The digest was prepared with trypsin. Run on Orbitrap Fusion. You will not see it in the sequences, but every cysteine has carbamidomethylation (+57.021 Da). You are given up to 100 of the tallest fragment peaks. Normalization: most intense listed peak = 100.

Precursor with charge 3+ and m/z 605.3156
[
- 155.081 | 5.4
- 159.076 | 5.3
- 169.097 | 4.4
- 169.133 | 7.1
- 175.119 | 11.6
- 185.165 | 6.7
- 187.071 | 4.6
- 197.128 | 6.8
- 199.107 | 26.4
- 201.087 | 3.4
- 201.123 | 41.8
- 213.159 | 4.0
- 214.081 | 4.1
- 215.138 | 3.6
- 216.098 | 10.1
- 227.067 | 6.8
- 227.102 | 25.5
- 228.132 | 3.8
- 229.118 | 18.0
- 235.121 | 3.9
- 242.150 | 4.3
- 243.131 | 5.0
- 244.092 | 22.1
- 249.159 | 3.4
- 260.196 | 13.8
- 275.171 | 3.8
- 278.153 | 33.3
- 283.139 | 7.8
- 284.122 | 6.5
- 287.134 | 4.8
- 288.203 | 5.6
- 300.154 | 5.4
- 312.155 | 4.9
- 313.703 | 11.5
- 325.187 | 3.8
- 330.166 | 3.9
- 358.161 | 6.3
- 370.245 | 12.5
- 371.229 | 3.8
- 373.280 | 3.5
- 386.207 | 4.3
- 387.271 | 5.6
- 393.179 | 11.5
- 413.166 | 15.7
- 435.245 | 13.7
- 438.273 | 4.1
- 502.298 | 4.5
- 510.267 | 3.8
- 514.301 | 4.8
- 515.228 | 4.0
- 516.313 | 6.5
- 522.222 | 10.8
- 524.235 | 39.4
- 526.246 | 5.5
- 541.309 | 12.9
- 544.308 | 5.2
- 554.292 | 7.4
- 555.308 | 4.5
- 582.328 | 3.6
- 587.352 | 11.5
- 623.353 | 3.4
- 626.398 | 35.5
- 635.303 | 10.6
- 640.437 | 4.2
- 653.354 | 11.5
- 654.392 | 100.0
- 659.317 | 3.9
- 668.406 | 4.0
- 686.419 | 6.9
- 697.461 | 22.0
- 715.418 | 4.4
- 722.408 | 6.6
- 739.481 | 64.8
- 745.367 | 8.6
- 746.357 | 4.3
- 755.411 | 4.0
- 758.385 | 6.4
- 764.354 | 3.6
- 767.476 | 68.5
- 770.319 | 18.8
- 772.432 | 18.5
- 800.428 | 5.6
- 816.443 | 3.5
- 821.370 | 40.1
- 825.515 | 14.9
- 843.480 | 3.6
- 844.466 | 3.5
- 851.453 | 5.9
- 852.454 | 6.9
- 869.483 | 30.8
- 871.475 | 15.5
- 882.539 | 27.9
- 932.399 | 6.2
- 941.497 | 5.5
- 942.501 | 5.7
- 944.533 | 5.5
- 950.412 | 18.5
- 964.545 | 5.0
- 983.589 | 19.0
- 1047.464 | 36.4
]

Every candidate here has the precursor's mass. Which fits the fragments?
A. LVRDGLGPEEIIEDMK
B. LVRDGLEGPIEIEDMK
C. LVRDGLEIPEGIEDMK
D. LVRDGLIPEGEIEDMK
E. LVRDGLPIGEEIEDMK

Candidate D, LVRDGLIPEGEIEDMK. How many b and y ions does each candidate match? 7 for A, 8 for B, 8 for C, 13 for D and 9 for E.

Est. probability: 99%
Identified fragments: [(654.392, "b6"), (767.476, "b7"), (739.481, "a7"), (821.370, "y7"), (524.235, "y9^2+"), (1047.464, "y9"), (626.398, "a6"), (278.153, "y2"), (950.412, "y8"), (413.166, "int PEGE"), (541.309, "b5"), (393.179, "y3"), (522.222, "y4"), (635.303, "y5"), (185.165, "a2"), (284.122, "int PEG"), (358.161, "int IED"), (932.399, "y8-H2O"), (526.246, "int PEGEI"), (300.154, "int GEI"), (213.159, "b2"), (515.228, "y9-H2O^2+"), (764.354, "y6")]